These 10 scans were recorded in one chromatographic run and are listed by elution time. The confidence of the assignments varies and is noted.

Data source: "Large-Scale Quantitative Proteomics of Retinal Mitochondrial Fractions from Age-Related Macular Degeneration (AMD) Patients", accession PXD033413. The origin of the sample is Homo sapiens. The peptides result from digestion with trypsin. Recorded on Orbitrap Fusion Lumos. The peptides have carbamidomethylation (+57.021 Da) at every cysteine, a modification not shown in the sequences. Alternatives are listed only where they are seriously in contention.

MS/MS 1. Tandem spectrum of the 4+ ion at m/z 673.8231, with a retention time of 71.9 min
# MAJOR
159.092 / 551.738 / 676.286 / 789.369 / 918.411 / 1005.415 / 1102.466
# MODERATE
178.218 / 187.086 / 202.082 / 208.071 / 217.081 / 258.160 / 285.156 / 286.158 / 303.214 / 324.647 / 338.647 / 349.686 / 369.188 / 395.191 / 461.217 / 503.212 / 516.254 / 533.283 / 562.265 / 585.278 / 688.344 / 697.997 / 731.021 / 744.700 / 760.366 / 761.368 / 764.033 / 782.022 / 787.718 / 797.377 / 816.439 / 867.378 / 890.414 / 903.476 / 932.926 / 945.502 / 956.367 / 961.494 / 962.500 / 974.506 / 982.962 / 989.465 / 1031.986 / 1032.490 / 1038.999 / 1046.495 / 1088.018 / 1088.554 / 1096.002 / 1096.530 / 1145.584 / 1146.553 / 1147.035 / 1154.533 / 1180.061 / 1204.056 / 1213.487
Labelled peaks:
| m/z | ion |
|---|---|
| 688.344 | y12-18^2 |
Best candidate: AKYGEHEASPDNGQNEFSDIIKSR - outside chance, 25% or another sequence or form - favoured, 75%
Measured neutral mass: 2691.263 Da

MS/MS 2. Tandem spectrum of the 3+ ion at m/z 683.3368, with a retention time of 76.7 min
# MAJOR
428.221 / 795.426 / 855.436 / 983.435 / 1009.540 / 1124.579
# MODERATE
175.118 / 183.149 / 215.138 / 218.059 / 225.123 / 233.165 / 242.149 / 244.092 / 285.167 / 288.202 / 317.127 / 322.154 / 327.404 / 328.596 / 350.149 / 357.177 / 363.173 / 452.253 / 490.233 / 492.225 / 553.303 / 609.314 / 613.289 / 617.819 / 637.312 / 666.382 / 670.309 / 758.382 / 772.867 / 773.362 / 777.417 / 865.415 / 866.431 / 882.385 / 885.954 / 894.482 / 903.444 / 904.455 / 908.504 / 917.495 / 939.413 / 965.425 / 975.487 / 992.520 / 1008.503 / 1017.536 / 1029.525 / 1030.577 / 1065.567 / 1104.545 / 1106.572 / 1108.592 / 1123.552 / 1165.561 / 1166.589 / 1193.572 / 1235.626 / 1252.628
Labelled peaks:
| m/z | ion |
|---|---|
| 285.167 | b2 |
| 428.221 | y8^2 |
| 492.225 | b9^2 |
| 613.289 | b5 |
| 637.312 | PPASHF internal |
| 670.309 | b6 |
| 758.382 | y7 |
| 855.436 | y8 |
| 882.385 | b8 |
| 965.425 | b9-18 |
| 983.435 | b9 |
| 1065.567 | y10 |
| 1193.572 | b11 |
Best candidate: RQPCAGPDTPIPPASHFSL - probable, 90%
Error: -2.9 ppm | Share of listed intensity explained: 30% | Cleavages seen: 7 of 18 | Protein: Inositol polyphosphate 5-phosphatase K (INPP5K, Q9BT40) | Measured neutral mass: 2046.989 Da

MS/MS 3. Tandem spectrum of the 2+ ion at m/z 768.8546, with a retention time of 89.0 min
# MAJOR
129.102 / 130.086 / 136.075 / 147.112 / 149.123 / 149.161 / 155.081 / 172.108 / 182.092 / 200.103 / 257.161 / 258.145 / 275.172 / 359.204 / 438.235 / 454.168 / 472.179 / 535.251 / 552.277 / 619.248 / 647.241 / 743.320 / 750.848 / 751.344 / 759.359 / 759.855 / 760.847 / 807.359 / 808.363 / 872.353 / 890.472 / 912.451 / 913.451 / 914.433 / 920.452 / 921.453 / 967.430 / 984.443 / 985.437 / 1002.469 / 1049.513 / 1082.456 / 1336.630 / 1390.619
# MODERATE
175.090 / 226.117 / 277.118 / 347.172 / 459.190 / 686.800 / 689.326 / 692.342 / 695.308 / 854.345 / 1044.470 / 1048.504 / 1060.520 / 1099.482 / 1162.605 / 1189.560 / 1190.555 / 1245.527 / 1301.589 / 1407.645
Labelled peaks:
| m/z | ion |
|---|---|
| 129.102 | y1-18 |
| 130.086 | y1-17 |
| 136.075 | immonium Y |
| 147.112 | y1 |
| 172.108 | a2 |
| 182.092 | b2-18 |
| 200.103 | b2 |
| 226.117 | PQ internal |
| 257.161 | y2-18 |
| 258.145 | y2-17 |
| 275.172 | y2 |
| 347.172 | b3 |
| 438.235 | y3 |
| 535.251 | y4-17 |
| 552.277 | y4 |
| 619.248 | a5 |
| 647.241 | b5 |
| 759.855 | parent-18^2 |
| 854.345 | b7-18 |
| 872.353 | b7 |
| 890.472 | y7 |
| 967.430 | b8-18 |
| 985.437 | b8 |
| 1082.456 | b9-17 |
| 1099.482 | b9 |
| 1190.555 | y9 |
| 1245.527 | b10-17 |
| 1390.619 | b11 |
Best candidate: QAFEFPQINYQK + an aluminium ion in place of three protons (+23.958 Da) (site open) - probable, 90%
Protein: Retinoid isomerohydrolase (RPE65, Q16518) | Measured neutral mass: 1535.695 Da

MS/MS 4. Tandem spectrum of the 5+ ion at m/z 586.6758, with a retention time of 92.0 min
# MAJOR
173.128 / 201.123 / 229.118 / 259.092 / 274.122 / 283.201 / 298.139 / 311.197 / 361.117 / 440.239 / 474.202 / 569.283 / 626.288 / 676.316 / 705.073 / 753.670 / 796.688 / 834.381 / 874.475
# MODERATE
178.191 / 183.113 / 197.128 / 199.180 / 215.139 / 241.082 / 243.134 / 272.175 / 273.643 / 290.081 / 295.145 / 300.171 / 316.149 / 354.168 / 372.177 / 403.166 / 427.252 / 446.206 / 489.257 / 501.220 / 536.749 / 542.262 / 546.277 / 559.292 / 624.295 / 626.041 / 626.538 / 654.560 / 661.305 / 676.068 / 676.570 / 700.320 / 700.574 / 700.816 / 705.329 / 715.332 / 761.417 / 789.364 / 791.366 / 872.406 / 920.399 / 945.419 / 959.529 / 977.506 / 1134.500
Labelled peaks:
| m/z | ion |
|---|---|
| 201.123 | a2 |
| 229.118 | b2 |
| 273.643 | y4^2 |
| 298.139 | b3-18 |
| 316.149 | b3 |
| 474.202 | DVMQ internal |
| 546.277 | y4 |
| 624.295 | y10^2 |
| 661.305 | y5 |
| 715.332 | y17^3 |
| 753.670 | y18^3 |
| 789.364 | y6 |
| 796.688 | y19^3 |
| 834.381 | y20^3 |
| 920.399 | y7 |
| 1134.500 | y9 |
Best candidate: IDSLLEN[Deamidated]DRQQTHMLDVMQDHFSR - uncertain, 60% or IDSLLENDRQQ[Deamidated]THMLDVMQDHFSR - outside chance, 10% or IDSLLENDRQ[Deamidated]QTHMLDVMQDHFSR - outside chance, 10% or another sequence or form - outside chance, 20%
Protein: Clusterin (CLU, P10909) | Measured neutral mass: 2928.343 Da

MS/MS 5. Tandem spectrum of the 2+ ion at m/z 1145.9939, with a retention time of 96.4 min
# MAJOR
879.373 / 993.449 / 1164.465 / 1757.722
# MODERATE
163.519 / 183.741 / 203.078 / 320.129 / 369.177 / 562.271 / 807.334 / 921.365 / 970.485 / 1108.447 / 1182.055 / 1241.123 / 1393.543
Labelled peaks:
| m/z | ion |
|---|---|
| 369.177 | b4-18 |
| 562.271 | y4 |
| 879.373 | y15^2 |
| 921.365 | y7 |
| 1164.465 | y9 |
| 1393.543 | y11 |
| 1757.722 | y15 |
Best candidate: DLTGFPGPLNDQDN[Deamidated]EDCINR - favoured, 65% or DLTGFPGPLNDQDNEDCIN[Deamidated]R - outside chance, 15% or another sequence or form - outside chance, 20%
Measured neutral mass: 2289.973 Da

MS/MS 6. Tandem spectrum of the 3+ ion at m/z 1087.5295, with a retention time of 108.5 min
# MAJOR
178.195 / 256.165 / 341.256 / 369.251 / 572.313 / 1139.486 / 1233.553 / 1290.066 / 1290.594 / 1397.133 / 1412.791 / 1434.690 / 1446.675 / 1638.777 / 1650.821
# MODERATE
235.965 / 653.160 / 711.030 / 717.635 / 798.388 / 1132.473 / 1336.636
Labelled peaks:
| m/z | ion |
|---|---|
| 256.165 | b3 |
| 341.256 | a4 |
| 369.251 | b4 |
| 572.313 | y5 |
| 1139.486 | y10 |
| 1233.553 | y23^2 |
| 1290.066 | y24^2 |
| 1336.636 | b26-17^2 |
| 1397.133 | y26^2 |
| 1434.690 | y13 |
| 1446.675 | y27^2 |
| 1638.777 | y15 |
Best candidate: VGVIVDVLSDTASNHN[Deamidated]GFPVVEHADDTQPAR - favoured, 75% or VGVIVDVLSDTASN[Deamidated]HNGFPVVEHADDTQPAR - outside chance, 15%
Protein: H(+)/Cl(-) exchange transporter 7 (CLCN7, P51798) | Measured neutral mass: 3259.567 Da

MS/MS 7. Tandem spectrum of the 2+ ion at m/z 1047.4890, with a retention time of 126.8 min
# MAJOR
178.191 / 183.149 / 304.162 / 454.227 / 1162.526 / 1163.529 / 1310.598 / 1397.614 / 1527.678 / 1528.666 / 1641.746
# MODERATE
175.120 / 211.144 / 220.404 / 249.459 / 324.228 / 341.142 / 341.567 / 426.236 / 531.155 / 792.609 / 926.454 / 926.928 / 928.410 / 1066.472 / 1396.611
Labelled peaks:
| m/z | ion |
|---|---|
| 175.120 | y1 |
| 183.149 | PI-28 internal |
| 211.144 | PI internal |
| 304.162 | y2 |
| 324.228 | PII internal |
| 926.454 | y15^2 |
| 1066.472 | y8 |
| 1163.529 | y9 |
| 1310.598 | y10 |
| 1397.614 | y11 |
| 1528.666 | y12 |
| 1641.746 | y13 |
Best candidate: NGAPIIMSFPHFYQ[Deamidated]ADER - favoured, 80% or another sequence or form - outside chance, 20%
Measured neutral mass: 2092.963 Da

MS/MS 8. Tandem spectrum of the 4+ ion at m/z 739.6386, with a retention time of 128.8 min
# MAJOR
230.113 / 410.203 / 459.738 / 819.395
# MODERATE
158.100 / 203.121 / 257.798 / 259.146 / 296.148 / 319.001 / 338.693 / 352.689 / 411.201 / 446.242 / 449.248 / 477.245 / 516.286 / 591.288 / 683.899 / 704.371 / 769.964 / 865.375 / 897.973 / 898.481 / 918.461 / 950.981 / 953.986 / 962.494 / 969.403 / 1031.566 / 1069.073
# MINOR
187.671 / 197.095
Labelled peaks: none
Best candidate: no confident match
Measured neutral mass: 2954.525 Da

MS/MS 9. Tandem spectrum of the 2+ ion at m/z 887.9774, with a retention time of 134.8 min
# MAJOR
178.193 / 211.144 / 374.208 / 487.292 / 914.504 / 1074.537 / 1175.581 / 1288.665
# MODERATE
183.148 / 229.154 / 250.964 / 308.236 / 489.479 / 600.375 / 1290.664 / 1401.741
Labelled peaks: none
Best candidate: unassigned
Measured neutral mass: 1773.940 Da

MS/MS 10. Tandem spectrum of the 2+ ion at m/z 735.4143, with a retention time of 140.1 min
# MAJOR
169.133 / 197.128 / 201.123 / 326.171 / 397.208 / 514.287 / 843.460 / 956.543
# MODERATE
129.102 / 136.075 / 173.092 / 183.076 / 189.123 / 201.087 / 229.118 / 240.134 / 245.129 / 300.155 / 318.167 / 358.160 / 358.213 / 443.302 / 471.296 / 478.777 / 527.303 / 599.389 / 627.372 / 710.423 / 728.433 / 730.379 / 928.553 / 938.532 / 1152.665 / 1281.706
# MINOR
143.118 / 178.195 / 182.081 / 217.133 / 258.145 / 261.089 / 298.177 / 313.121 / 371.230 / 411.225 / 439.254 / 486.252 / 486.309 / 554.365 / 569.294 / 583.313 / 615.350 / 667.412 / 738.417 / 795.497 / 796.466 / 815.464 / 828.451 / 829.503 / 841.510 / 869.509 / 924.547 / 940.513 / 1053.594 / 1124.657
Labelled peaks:
| m/z | ion |
|---|---|
| 169.133 | PV-28 internal |
| 173.092 | EA-28 internal |
| 183.076 | EA-18 internal |
| 189.123 | y2 |
| 197.128 | PV internal |
| 201.087 | EA internal |
| 201.123 | a2 |
| 217.133 | PF-28 internal |
| 229.118 | b2 |
| 240.134 | EK-18 internal |
| 245.129 | PF internal |
| 258.145 | EK internal |
| 300.155 | y3-18 |
| 318.167 | y3 |
| 326.171 | PVE internal |
| 358.160 | b3 |
| 358.213 | PFL internal |
| 371.230 | LEK internal |
| 397.208 | PVEA internal |
| 439.254 | LPVE internal |
| 471.296 | PFLL internal |
| 478.777 | b8^2 |
| 486.252 | b4 |
| 486.309 | KPFL internal |
| 514.287 | y5 |
| 527.303 | b9^2 |
| 583.313 | b5 |
| 627.372 | y6 |
| 667.412 | PFLLPV internal |
| 730.379 | b6 |
| 815.464 | a7 |
| 843.460 | b7 |
| 869.509 | y8-18 |
| 928.553 | a8 |
| 938.532 | b8-18 |
| 956.543 | b8 |
| 1053.594 | b9 |
| 1152.665 | b10 |
| 1281.706 | b11 |
Best candidate: DLEKPFLLPVEAV - secure, 99%
Error: -2.5 ppm | Share of listed intensity explained: 81% | Cleavages seen: 10 of 12 | Protein: Elongation factor Tu, mitochondrial (TUFM, P49411) | Measured neutral mass: 1468.814 Da